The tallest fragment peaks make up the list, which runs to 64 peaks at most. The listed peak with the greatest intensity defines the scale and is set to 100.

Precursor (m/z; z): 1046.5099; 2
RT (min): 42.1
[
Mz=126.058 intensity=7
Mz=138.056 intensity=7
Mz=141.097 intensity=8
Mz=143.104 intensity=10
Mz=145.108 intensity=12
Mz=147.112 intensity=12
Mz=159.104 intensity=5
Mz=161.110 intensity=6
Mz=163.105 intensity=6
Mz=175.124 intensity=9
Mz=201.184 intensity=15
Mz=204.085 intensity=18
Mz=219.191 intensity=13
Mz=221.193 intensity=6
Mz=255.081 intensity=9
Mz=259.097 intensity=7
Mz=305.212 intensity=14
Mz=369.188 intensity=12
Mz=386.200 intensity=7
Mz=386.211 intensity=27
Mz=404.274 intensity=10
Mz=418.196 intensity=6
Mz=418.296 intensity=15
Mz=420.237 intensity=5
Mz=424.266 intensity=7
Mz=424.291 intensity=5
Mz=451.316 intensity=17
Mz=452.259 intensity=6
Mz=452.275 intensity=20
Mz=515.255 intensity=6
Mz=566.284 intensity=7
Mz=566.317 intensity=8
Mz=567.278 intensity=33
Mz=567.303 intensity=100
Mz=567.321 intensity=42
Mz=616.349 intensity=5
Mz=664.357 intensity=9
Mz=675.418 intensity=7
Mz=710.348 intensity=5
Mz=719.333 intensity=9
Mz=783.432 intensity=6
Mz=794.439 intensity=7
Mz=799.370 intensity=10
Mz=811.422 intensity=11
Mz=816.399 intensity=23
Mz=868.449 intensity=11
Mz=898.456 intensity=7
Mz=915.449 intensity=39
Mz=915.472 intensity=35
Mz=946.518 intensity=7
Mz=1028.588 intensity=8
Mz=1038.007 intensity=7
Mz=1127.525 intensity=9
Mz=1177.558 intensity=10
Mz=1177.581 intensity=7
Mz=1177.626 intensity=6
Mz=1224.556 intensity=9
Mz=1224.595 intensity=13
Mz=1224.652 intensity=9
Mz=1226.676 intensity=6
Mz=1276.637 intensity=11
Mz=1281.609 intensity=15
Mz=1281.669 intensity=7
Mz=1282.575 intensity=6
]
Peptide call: [iTRAQ8plex]-FDPFGPPDVPGFEPNR (confident, 99%)
Modifications: an iTRAQ 8-plex tag on the N-terminus | Elemental formula: C91[13C]7H138N23[15N]O27 | Calculated monoisotopic mass: 2091.0368 Da | Cleavages seen: 11 of 15 | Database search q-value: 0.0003 | From protein: PI31 proteasome regulator N-terminal domain-containing protein (Ahy_B02g060867, A0A445AJK6) | Residues: 262-277 | Observed mass: 2091.005 Da
Ion assignments:
[
Mz=126.058 intensity=7 ann=none
Mz=138.056 intensity=7 ann=none
Mz=141.097 intensity=8 ann=none
Mz=143.104 intensity=10 ann=none
Mz=145.108 intensity=12 ann=none
Mz=147.112 intensity=12 ann=none
Mz=159.104 intensity=5 ann=none
Mz=161.110 intensity=6 ann=none
Mz=163.105 intensity=6 ann=none
Mz=175.124 intensity=9 ann=none
Mz=201.184 intensity=15 ann=none
Mz=204.085 intensity=18 ann=none
Mz=219.191 intensity=13 ann=none
Mz=221.193 intensity=6 ann=none
Mz=255.081 intensity=9 ann=none
Mz=259.097 intensity=7 ann=none
Mz=305.212 intensity=14 ann=tag ion
Mz=369.188 intensity=12 ann=y3-NH3
Mz=386.200 intensity=7 ann=none
Mz=386.211 intensity=27 ann=y3
Mz=404.274 intensity=10 ann=none
Mz=418.196 intensity=6 ann=none
Mz=418.296 intensity=15 ann=none
Mz=420.237 intensity=5 ann=none
Mz=424.266 intensity=7 ann=none
Mz=424.291 intensity=5 ann=a1
Mz=451.316 intensity=17 ann=none
Mz=452.259 intensity=6 ann=none
Mz=452.275 intensity=20 ann=b1
Mz=515.255 intensity=6 ann=y4
Mz=566.284 intensity=7 ann=none
Mz=566.317 intensity=8 ann=none
Mz=567.278 intensity=33 ann=none
Mz=567.303 intensity=100 ann=b2
Mz=567.321 intensity=42 ann=none
Mz=616.349 intensity=5 ann=none
Mz=664.357 intensity=9 ann=b3
Mz=675.418 intensity=7 ann=none
Mz=710.348 intensity=5 ann=none
Mz=719.333 intensity=9 ann=y6
Mz=783.432 intensity=6 ann=a4
Mz=794.439 intensity=7 ann=none
Mz=799.370 intensity=10 ann=y7-NH3
Mz=811.422 intensity=11 ann=b4
Mz=816.399 intensity=23 ann=y7
Mz=868.449 intensity=11 ann=b5
Mz=898.456 intensity=7 ann=y8-NH3
Mz=915.449 intensity=39 ann=none
Mz=915.472 intensity=35 ann=y8
Mz=946.518 intensity=7 ann=none
Mz=1028.588 intensity=8 ann=none
Mz=1038.007 intensity=7 ann=precursor-NH3^2
Mz=1127.525 intensity=9 ann=y10
Mz=1177.558 intensity=10 ann=none
Mz=1177.581 intensity=7 ann=b8
Mz=1177.626 intensity=6 ann=none
Mz=1224.556 intensity=9 ann=none
Mz=1224.595 intensity=13 ann=y11
Mz=1224.652 intensity=9 ann=none
Mz=1226.676 intensity=6 ann=none
Mz=1276.637 intensity=11 ann=b9
Mz=1281.609 intensity=15 ann=y12
Mz=1281.669 intensity=7 ann=none
Mz=1282.575 intensity=6 ann=none
]

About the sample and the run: This one is from Arachis hypogaea. Experimental condition: run type: fraction series; material: shell; extract: high-pH reversed-phase peptide fraction; itraq channels: mixed treatment conditions. The enzyme used for digestion was trypsin. The mass spectrometer used for acquisition was TripleTOF 5600.